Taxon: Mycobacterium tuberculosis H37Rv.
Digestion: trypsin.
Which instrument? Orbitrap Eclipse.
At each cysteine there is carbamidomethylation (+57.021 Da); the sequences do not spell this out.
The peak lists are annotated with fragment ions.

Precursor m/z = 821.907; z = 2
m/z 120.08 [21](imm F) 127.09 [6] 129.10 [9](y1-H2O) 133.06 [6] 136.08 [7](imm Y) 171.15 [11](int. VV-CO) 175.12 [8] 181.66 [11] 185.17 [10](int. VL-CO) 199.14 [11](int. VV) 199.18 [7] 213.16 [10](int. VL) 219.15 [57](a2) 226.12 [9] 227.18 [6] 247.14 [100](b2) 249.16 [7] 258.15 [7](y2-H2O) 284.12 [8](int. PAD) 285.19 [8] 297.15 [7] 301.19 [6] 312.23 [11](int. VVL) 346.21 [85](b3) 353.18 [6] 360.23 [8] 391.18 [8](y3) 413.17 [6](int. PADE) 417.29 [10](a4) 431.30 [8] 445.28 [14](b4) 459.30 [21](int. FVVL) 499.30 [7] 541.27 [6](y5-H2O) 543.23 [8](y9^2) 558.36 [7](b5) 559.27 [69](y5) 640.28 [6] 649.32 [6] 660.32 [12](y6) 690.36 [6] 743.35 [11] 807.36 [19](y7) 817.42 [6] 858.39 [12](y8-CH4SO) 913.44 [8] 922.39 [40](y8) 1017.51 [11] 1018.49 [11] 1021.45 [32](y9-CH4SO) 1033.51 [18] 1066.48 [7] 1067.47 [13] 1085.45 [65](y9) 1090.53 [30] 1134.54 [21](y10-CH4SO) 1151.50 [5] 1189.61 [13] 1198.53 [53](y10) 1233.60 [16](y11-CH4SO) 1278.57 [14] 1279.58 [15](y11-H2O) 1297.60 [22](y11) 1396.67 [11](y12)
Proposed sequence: VFVVLYDM[Oxidation]TPADEK, probability 0.99
Chemical formula: C75H115N15O24S | Explained intensity: 75% | Bonds covered: 9 of 13 | Observed mass: 1641.799 Da | Order not shown by the fragments: V1-F2, P10-A11, D12-K14